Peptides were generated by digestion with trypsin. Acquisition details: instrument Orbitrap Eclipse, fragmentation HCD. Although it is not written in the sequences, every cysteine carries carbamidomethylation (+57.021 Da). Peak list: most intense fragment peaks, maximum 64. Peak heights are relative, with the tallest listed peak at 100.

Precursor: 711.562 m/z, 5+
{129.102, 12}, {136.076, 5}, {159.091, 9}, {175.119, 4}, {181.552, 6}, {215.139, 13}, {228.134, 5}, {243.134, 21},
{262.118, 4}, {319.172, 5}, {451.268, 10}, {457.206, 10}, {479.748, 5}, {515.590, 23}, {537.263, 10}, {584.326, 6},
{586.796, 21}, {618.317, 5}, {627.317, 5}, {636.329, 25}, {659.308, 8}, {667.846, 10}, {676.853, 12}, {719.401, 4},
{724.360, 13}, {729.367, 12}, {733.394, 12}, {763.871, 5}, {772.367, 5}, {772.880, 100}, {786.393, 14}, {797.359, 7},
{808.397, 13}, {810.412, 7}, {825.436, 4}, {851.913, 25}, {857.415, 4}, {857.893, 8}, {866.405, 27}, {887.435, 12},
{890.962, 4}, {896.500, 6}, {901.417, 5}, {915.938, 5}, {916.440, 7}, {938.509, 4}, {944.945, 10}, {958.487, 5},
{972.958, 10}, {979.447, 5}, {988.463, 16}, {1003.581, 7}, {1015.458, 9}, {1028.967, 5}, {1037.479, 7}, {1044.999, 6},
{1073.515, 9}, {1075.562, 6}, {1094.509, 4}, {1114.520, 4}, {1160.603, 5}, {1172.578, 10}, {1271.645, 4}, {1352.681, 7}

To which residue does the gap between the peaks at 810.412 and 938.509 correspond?
Gap 128.097: lysine (K), residue mass 128.095.

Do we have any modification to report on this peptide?
No, there is none to report.

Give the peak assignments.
{"175.119": "y1", "451.268": "y3", "810.412": "y6", "938.509": "y7", "1075.562": "y8", "724.360": "y12^2+", "772.880": "y13^2+", "515.590": "y13^3+", "808.397": "y14^2+", "851.913": "y15^2+", "887.435": "y16^2+", "944.945": "y17^2+", "988.463": "y18^2+", "659.308": "y18^3+", "1044.999": "y19^2+", "228.134": "b2", "457.206": "b4", "797.359": "b7", "627.317": "b11^2+", "1352.681": "b12", "676.853": "b12^2+", "733.394": "b13^2+", "890.962": "b16^2+", "763.871": "y13-H2O^2+", "979.447": "y18-H2O^2+", "618.317": "b11-H2O^2+", "667.846": "b12-H2O^2+", "215.139": "int. LT", "136.076": "imm(Y)", "159.091": "imm(W)"}

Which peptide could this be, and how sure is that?
1. LNNDPGWKNLTVILSDASAPGEGEHKIMDYIR, 0.99
Apparently also in the isolation window: LEVSDDLENVCNWVVDTCLHKGSR (4+), giving b2 243.134, y3 319.172, y5 584.326, b7 772.367, b8 901.417, y8 958.487, b9 1015.458, y9 1073.515, b10 1114.520, y10 1172.578, y11 1271.645